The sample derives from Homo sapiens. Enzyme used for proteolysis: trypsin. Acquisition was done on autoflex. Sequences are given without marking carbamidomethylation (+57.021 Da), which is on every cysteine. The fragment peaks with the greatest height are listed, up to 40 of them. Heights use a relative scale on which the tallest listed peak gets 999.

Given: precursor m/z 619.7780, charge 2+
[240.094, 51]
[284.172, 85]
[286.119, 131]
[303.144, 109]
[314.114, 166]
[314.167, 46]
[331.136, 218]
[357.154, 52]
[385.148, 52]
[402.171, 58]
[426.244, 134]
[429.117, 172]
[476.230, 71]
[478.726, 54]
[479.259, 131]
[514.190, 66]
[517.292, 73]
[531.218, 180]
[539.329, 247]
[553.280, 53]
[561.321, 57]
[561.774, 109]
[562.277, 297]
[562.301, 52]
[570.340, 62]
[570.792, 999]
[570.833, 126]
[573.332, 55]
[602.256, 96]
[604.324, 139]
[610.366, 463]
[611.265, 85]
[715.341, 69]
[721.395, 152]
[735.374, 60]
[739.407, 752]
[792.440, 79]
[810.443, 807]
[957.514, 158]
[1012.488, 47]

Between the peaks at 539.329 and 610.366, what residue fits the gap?
Gap: 71.037 | Match: alanine (A) | Residue mass: 71.037

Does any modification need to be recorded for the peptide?
Yes. Mods: phosphorylation on S1.

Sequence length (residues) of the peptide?
11 residues.

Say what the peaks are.
284.17 = y2 +HK, 426.24 = y4 +AA, 539.33 = y5 +L, 610.37 = y6 +A, 739.41 = y7 +E, 810.44 = y8 +A, 957.51 = y9 +F, 479.26 = y9^2+, 429.12 = b3 +S(+79.97)NF, 721.40 = y7-H2O, 792.44 = y8-H2O, 331.14 = b3-H3PO4, 531.22 = b5-H3PO4, 602.26 = b6-H3PO4, 715.34 = b7-H3PO4, 570.79 = prec-H3PO4^2+, 611.27 = prec-NH3^2+

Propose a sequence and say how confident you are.
1. S(+79.97)NFAEALAAHK, probability 99%